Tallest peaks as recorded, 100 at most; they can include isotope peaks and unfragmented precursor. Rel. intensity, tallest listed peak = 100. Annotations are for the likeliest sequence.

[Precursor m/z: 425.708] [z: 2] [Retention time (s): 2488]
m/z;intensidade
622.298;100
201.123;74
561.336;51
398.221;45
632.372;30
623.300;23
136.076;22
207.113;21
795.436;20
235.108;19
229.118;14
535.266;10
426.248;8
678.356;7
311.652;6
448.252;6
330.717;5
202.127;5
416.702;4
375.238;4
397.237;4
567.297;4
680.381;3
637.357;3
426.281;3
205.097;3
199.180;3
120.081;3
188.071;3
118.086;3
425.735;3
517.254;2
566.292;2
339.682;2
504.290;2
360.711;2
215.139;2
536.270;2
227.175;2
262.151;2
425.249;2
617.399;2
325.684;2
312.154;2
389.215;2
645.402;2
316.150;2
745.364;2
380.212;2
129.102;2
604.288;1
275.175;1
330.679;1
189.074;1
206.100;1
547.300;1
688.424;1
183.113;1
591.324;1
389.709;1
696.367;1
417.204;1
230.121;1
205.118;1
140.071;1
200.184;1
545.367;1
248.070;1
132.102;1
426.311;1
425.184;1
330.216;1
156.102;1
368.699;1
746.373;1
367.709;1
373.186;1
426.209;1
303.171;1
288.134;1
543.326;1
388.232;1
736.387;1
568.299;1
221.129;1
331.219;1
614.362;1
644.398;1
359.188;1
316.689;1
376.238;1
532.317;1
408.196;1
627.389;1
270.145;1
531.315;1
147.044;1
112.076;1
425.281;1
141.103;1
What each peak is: 262.151 y2; 375.238 y3; 535.266 y4; 622.298 y5; 311.652 y5++; 229.118 b2; 316.150 b3; 745.364 b6; 373.186 b6++; 517.254 y4-H2O; 604.288 y5-H2O; 359.188 y6-H2O++; 201.123 a2; 416.702 parent-H2O++; 248.070 SC[Carbamidomethyl] internal; 202.127 a2 13C; 230.121 b2 13C; 312.154 y5++ 13C; 376.238 y3 13C; 417.204 parent-H2O++ 13C; 536.270 y4 13C; 623.300 y5 13C; 746.373 b6 13C
Possible sequences:
  DISC[Carbamidomethyl]LRS - firm
Modifications: carbamidomethylation on C4
Calculated monoisotopic mass: 849.4015 Da
Backbone bonds with an ion: 5 of 6

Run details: Sample details: run type: standard. Precursor fragmentation: HCD. The peptides are synthetic standards.